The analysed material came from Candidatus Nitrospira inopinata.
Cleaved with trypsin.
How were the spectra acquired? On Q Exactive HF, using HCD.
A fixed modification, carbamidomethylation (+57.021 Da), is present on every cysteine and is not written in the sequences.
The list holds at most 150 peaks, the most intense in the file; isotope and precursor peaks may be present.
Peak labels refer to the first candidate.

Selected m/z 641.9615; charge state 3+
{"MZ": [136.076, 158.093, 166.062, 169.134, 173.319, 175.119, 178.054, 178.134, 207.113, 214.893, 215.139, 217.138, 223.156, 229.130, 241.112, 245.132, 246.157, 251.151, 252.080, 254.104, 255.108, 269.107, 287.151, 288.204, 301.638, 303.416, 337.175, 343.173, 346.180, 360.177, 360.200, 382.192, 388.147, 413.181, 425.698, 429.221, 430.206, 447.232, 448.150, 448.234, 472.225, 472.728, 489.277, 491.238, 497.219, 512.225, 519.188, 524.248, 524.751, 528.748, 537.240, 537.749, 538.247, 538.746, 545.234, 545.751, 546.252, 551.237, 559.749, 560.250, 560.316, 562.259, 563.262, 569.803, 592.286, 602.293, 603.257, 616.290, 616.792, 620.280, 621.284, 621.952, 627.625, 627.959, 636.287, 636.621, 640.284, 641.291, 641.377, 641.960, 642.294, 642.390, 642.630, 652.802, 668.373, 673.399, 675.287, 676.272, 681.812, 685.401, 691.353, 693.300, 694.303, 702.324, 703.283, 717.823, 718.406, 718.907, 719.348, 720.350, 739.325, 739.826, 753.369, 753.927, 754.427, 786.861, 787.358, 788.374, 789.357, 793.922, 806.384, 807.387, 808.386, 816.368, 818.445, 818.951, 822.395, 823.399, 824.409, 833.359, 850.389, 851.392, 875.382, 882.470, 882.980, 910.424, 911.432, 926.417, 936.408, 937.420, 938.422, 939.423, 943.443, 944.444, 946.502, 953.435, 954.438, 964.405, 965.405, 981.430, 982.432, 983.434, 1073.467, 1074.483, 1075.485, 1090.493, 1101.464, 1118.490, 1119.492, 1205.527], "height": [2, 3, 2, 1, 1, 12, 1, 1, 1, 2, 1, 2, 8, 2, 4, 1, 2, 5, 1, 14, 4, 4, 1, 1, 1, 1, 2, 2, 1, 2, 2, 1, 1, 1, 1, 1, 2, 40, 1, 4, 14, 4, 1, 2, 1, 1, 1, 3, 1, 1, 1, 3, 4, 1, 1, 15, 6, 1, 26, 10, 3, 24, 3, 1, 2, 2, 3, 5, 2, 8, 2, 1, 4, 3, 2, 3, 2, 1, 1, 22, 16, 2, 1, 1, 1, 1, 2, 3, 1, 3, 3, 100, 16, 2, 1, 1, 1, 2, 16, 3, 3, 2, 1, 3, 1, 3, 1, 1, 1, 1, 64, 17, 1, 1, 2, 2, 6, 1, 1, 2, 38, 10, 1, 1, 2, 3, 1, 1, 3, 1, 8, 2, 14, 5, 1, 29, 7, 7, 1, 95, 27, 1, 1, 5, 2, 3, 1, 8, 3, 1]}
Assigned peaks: 175.119 (y1) | 246.157 (y2) | 360.200 (y3) | 447.232 (y4) | 562.259 (y5) | 693.300 (y6) | 806.384 (y7) | 943.443 (y8) | 472.225 (y8(2+)) | 1074.483 (y9) | 537.749 (y9(2+)) | 1205.527 (y10) | 652.802 (y11(2+)) | 491.238 (b4) | 620.280 (b5) | 719.348 (b6) | 360.177 (b6(2+)) | 850.389 (b7) | 425.698 (b7(2+)) | 981.430 (b8) | 1118.490 (b9) | 559.749 (b9(2+)) | 616.290 (b10(2+)) | 681.812 (b11(2+)) | 739.325 (b12(2+)) | 875.382 (b15(2+)) | 158.093 (y1-NH3) | 229.130 (y2-NH3) | 343.173 (y3-NH3) | 429.221 (y4-H2O) | 430.206 (y4-NH3) | 545.234 (y5-NH3) | 675.287 (y6-H2O) | 676.272 (y6-NH3) | 788.374 (y7-H2O) | 789.357 (y7-NH3) | 926.417 (y8-NH3) | 786.861 (y13-NH3(2+)) | 301.638 (b5-H2O(2+)) | 702.324 (b6-NH3) | 833.359 (b7-NH3) | 964.405 (b8-NH3) | 1101.464 (b9-NH3) | 551.237 (b9-NH3(2+)) | 592.286 (a5) | 691.353 (a6) | 822.395 (a7) | 953.435 (a8) | 1090.493 (a9) | 636.287 (precursor-NH3(3+)) | 641.960 (precursor(3+)) | 217.138 (int. IM-CO) | 223.156 (int. HI-CO) | 241.112 (int. MH-CO) | 245.132 (int. IM) | 251.151 (int. HI) | 269.107 (int. MH) | 382.192 (int. MHI) | 388.147 (int. DSNA) | 448.150 (int. MDSN) | 497.219 (int. HIMD) | 448.234 (y4+i) | 472.728 (y8(2+)+i) | 538.247 (y9(2+)+i) | 538.746 (y9(2+)+2i) | 560.250 (b9(2+)+i) | 563.262 (y5+i) | 616.792 (b10(2+)+i) | 621.284 (b5+i) | 636.621 (precursor-NH3(3+)+i) | 642.294 (precursor(3+)+i) | 642.630 (precursor(3+)+2i) | 694.303 (y6+i) | 720.350 (b6+i) | 739.826 (b12(2+)+i) | 787.358 (y13-NH3(2+)+i) | 807.387 (y7+i) | 808.386 (y7+2i) | 823.399 (a7+i) | 851.392 (b7+i) | 944.444 (y8+i) | 954.438 (a8+i) | 965.405 (b8-NH3+i) | 982.432 (b8+i) | 983.434 (b8+2i) | 1075.485 (y9+i) | 1119.492 (b9+i)
First choice: (+43.01)-GSFREVMMHIMDSNAR (85%)
Mods: carbamylation on the N-terminus
Chemical formula: C78H126N26O25S3
Theoretical neutral mass: 1922.8550 Da
Error: +4.0 ppm
Explained intensity: 84%
Backbone bonds with an ion: 12 of 15
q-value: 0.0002
Neutral mass: 1922.863 Da